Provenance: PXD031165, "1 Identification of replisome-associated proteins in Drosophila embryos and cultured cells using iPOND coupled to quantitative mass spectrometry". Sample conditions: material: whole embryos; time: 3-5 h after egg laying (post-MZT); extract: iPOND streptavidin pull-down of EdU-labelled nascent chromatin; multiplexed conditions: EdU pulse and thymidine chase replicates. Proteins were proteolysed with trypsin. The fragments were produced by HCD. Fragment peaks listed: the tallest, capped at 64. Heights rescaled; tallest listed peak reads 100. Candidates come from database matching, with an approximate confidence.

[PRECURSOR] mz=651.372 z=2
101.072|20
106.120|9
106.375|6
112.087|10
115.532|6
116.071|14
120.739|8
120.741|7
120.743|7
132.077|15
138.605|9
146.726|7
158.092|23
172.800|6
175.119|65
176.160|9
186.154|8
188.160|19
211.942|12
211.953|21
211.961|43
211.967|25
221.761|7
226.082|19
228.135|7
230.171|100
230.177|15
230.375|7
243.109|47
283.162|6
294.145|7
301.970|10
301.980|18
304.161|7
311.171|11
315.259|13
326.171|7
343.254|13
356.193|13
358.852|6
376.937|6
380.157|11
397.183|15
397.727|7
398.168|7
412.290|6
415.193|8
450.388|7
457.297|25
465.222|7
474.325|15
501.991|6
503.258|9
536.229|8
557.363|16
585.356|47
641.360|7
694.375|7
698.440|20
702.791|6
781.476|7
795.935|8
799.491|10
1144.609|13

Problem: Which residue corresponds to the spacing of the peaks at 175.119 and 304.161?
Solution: Difference 129.042, in line with glutamate (E) (residue mass 129.043).

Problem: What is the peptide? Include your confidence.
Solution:
1. [+229.1629]-LNQLTAQER (prob. 0.99)

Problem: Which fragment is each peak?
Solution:
Imm-Q	101.072
Imm-R-NH3	112.087
y(1)-NH3	158.092
y(1)	175.119
cleaved tag	230.171
y(5)-NH3²⁺	294.145
y(2)	304.161
a(1)	315.259
b(1)	343.254
int(NQL)	356.193
y(3)-NH3	415.193
b(2)	457.297
y(4)	503.258
a(3)	557.363
b(3)	585.356
b(4)	698.440
b(5)-H2O	781.476
b(5)	799.491